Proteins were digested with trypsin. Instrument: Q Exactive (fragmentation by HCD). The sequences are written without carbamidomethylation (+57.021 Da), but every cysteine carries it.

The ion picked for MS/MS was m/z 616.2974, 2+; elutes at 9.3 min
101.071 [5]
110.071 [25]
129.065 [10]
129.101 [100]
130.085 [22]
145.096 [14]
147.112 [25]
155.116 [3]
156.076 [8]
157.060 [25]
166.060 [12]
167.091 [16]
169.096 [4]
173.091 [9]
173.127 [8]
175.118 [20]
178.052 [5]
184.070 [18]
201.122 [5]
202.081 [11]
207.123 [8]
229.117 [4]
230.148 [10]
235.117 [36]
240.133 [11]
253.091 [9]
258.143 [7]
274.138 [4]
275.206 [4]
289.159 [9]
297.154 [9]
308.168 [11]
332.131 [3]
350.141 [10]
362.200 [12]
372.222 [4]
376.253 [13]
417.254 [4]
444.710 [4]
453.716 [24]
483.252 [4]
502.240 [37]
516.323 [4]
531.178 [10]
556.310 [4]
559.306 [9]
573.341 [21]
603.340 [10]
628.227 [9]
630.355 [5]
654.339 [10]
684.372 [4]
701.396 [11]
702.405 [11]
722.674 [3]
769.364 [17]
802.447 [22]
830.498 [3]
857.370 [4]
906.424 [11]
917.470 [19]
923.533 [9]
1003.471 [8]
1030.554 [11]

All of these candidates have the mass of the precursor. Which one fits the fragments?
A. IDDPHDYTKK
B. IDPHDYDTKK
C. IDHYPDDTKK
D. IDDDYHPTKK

Best fit: B

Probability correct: 99%
Peaks accounted for: immonium H 110.071, y1-18 129.101, y1-17 130.085, y1 147.112, a2 201.122, b2 229.117, y2 275.206, internal DPH 350.141, y3 376.253, y7-18^2 444.710, y7^2 453.716, y8^2 502.240, internal HDYD 531.178, internal PHDYD 628.227, y5 654.339, y6 769.364, y7 906.424, y8 1003.471
Probable co-eluting peptide: TATEKVAAVSQK, 2+, precursor 616.84. Ions: b2 173.091, b3 274.138, y3 362.200, y6 603.340, y7 702.405, y8 830.498